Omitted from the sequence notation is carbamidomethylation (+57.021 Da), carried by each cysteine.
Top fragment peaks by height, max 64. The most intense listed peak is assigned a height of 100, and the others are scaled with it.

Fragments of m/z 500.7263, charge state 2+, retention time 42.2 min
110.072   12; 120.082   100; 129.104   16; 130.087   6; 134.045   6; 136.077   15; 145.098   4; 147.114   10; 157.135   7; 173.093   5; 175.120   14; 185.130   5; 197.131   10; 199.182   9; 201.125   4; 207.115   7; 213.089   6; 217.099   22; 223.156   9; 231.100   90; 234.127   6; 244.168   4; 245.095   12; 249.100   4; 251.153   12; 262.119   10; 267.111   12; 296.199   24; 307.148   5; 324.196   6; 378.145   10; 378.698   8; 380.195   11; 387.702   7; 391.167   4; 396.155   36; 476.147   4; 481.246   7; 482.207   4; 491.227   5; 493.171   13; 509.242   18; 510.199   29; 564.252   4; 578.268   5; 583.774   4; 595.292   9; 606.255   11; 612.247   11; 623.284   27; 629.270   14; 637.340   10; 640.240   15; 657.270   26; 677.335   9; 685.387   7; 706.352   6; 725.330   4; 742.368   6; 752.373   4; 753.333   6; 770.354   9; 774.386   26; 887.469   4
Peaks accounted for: 134.045: y1, 231.100: y2, 481.246: y4, 262.119: b2, 391.167: b3, 657.270: b5, 770.354: b6, 213.089: y2-18, 245.095: b2-17, 640.240: b5-17, 753.333: b6-17, 234.127: a2, 629.270: a5, 378.145: int. EEH-18, 380.195: int. EHI, 396.155: int. EEH, 509.242: int. EEHI, 510.199: int. NEEH, 110.072: immonium H, 120.082: immonium F
Possible sequences:
#1 FNEEHIPD, 99%
Modifications: none
Theoretical neutral mass: 999.4298 Da
Mass error: +8.3 ppm
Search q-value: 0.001
From protein: Filamin-A (FLNA, P21333)
Species: Homo sapiens
Peptide ends: one end was not made by the enzyme
Order not fixed by the main ion series: F1-N2

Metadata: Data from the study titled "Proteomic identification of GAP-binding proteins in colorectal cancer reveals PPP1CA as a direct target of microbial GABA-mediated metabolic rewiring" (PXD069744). The sample comes from Homo sapiens. The study looks for proteins that bind glyceraldehyde-3-phosphate (GAP) in colorectal cancer cells, as part of work linking microbial GABA, TPI1-generated GAP and YAP signalling in obesity-associated colorectal cancer. RKO cell lysates were incubated with GAP or DMSO vehicle in a drug affinity responsive target stability (DARTS) experiment, with three replicates each, and analysed by label-free proteomics. Sample conditions: strain: RKO; material: cell lysate; health: colorectal cancer; treatment: vehicle (DMSO). enzyme=trypsin. Setup: Orbitrap Fusion Lumos, HCD.